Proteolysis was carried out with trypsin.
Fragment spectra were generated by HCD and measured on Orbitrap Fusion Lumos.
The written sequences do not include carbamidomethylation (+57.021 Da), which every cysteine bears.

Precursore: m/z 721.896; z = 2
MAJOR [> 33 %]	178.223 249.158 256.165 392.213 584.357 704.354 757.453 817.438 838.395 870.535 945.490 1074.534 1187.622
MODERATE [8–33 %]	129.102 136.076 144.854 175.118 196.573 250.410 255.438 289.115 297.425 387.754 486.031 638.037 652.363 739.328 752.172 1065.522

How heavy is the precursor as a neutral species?
1441.777 Da, found by subtracting 1.00728 from the m/z and multiplying the difference by 2.

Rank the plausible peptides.
#1 AALLEQLAEVTER (99%)

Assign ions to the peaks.
ion	m/z
y_1	175.118
y_6	704.354
y_7	817.438
y_8	945.490
y_9	1074.534
y_10	1187.622
b_3	256.165